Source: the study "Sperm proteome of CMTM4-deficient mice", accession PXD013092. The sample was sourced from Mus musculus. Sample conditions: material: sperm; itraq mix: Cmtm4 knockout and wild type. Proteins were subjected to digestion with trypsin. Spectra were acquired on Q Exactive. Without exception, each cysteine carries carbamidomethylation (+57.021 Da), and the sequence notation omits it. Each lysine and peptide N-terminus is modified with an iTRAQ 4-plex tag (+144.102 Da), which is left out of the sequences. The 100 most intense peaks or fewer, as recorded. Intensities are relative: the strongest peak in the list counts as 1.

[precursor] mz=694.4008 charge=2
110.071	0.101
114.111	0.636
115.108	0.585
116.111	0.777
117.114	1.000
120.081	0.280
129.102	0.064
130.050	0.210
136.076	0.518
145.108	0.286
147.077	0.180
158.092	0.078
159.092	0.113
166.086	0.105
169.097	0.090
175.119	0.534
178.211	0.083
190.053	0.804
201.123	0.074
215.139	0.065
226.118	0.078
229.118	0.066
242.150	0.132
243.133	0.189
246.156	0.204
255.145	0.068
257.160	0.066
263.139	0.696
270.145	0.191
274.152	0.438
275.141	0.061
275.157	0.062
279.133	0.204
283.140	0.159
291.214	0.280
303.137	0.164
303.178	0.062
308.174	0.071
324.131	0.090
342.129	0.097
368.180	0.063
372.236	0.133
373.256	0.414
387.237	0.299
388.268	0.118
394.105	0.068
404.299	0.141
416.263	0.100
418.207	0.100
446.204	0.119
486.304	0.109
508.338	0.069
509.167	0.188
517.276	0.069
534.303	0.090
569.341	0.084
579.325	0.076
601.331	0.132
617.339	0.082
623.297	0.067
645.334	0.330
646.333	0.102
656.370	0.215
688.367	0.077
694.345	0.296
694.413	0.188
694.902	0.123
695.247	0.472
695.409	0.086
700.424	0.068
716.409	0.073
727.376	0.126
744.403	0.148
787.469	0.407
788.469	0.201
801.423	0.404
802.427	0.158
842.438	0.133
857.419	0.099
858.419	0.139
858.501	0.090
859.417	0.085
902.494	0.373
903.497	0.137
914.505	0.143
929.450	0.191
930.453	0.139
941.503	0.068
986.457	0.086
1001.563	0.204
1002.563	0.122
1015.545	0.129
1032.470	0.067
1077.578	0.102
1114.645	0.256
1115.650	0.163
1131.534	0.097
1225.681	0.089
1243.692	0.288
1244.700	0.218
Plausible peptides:
1. ELVDSVLDVVR - 99%
Modifications: only the fixed ones; Molecular formula: C58[13C]3H106N15[15N]O20; Calculated mass: 1386.7840 Da; Error: +2.2 ppm; Explained intensity: 40%; Bond coverage: 7 of 10; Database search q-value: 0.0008; Cleavage: one end was not made by the enzyme; Stretches of unproven order: V6-D8
Peaks accounted for:
reporter ion 117.114
reporter ion 116.111
reporter ion 114.111
reporter ion 115.108
y1 175.119
b1 274.152
y3 373.256
y7 787.469
y8 902.494
b2 387.237
tag ion 145.108
y10 1114.645
y9 1001.563
a1 246.156
y7 13C 788.469
y10 13C 1115.650
y8 13C 903.497
b4 601.331
b8 1015.545
y9 13C 1002.563
b3 486.304
y1-17 158.092
b5 688.367
y2-17 257.160
b1 13C 275.157